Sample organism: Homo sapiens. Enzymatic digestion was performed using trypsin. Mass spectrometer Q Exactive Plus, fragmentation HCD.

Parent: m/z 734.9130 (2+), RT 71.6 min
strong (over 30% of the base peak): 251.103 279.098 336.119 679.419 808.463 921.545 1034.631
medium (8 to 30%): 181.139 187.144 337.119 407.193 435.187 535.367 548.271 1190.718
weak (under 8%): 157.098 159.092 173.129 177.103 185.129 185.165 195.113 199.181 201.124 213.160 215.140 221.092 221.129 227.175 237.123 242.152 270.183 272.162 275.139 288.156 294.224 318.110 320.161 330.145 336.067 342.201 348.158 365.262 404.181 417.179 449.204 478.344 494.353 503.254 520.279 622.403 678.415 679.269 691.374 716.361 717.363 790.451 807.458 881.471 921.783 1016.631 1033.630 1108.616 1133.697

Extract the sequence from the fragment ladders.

A neutral mass of 1467.811 Da follows from the precursor at m/z 734.9130 with charge 2+.

With water plus a proton (19.018) as the starting point, the y ladder from the C-terminus reads:
y1 181.139: +162.121 = R(+6.02)
y2 294.224: +113.085 = L/I
y3 365.262: +71.038 = A
y4 478.344: +113.082 = L/I
y5 535.367: +57.023 = G
y6 622.403: +87.036 = S
y7 679.419: +57.016 = G
y8 808.463: +129.044 = E
y9 921.545: +113.082 = L/I
y10 1034.631: +113.086 = L/I
y11 1133.697: +99.066 = V
y12 1190.718: +57.021 = G
Gap from the last y ion to MH+: 278.10 = a gap consistent with D + Y, or F + M

Series: b; read from: N-terminus; start: a proton (1.007):
b2 279.098: +278.091 = a gap consistent with D + Y, or F + M, or M + M(+15.99)
b3 336.119: +57.021 = G
b4 435.187: +99.068 = V
b5 548.271: +113.084 = L/I

What the steps support is (278.091 Da)GVLLEGSGLALR(+6); they leave the rest open. Any L could be I.

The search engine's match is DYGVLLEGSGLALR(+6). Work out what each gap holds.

278.091 Da is DY, whose residues add up to 278.090.
Peptide mass: 1467.803 Da (calculated).

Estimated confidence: 99%
Interpreted peaks: 157.098 = int(GV) | 181.139 = y1 | 185.129 = int(LA) | 185.165 = int(VL-CO) | 199.181 = int(LL-CO) | 213.160 = int(VL) | 221.092 = int(YG) | 227.175 = int(LL) | 242.152 = int(GLA) | 251.103 = a2 | 270.183 = int(GVL) | 279.098 = b2 | 294.224 = y2 | 318.110 = b3-H2O | 320.161 = int(YGV) | 336.119 = b3 | 365.262 = y3 | 407.193 = a4 | 417.179 = b4-H2O | 435.187 = b4 | 478.344 = y4 | 520.279 = a5 | 535.367 = y5 | 548.271 = b5 | 622.403 = y6 | 679.419 = y7 | 790.451 = y8-H2O | 808.463 = y8 | 921.545 = y9 | 1034.631 = y10 | 1133.697 = y11 | 1190.718 = y12